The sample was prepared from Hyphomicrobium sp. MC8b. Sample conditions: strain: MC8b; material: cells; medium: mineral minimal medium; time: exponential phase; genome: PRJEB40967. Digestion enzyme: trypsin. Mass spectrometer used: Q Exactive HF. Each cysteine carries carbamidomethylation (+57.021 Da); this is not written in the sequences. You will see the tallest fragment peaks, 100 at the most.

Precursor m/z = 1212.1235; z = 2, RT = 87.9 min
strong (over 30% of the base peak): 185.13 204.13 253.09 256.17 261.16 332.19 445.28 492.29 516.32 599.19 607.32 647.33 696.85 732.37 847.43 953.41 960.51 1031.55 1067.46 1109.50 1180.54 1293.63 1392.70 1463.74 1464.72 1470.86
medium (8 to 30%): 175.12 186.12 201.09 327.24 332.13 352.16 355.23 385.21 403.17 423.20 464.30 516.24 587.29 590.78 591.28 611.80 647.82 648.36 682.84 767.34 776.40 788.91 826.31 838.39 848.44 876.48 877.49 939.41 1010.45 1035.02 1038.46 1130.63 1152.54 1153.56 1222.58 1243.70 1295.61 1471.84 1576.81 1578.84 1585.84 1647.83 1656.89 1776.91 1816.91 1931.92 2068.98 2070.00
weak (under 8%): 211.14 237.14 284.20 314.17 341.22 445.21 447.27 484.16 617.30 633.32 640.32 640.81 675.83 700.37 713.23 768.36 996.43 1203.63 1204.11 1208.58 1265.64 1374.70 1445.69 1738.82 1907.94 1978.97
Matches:
  ALAVHDCADGGLLVAIAEMALAGGK - 0.50
  ALAVHDCADGGLIVAIAEMALAGGK - 0.50
Observed mass: 2422.232 Da
Peaks accounted for, taking the likeliest candidate: b2 = 185.13, y2-18 = 186.12, int(AE) = 201.09, y2 = 204.13, int(VH) = 237.14, int(HD) = 253.09, b3 = 256.17, y3 = 261.16, int(LAV) = 284.20, int(IAE) = 314.17, a4 = 327.24, int(AEM) = 332.13, y4 = 332.19, int(GGLL) = 341.22, int(VHD) = 352.16, b4 = 355.23, int(AIAE) = 385.21, int(AEMA) = 403.17, int(AVHD) = 423.20, int(IAEM) = 445.21, y5 = 445.28, a5 = 464.30, int(HDCA) = 484.16, b5 = 492.29, y6 = 516.32, b12^2 = 590.78, b12^2+i = 591.28, b6 = 607.32, b14^2 = 696.85, b15^2 = 732.37, b7 = 767.34, y8 = 776.40, b16^2 = 788.91, b8 = 838.39, y9 = 847.43, b9 = 953.41, y10 = 960.51, b10 = 1010.45, y11 = 1031.55, y21^2 = 1035.02, b11 = 1067.46, y12 = 1130.63, b12 = 1180.54, precursor-17^2 = 1203.63, y13 = 1243.70, a13 = 1265.64, b13 = 1293.63, b14-18 = 1374.70, b14 = 1392.70, b15 = 1463.74, y16 = 1470.86, b16 = 1576.81, y17 = 1585.84, b17 = 1647.83, y18 = 1656.89, b18 = 1776.91, y19 = 1816.91, b19 = 1907.94, y20 = 1931.92, b20 = 1978.97, y21 = 2068.98, y21+i = 2070.00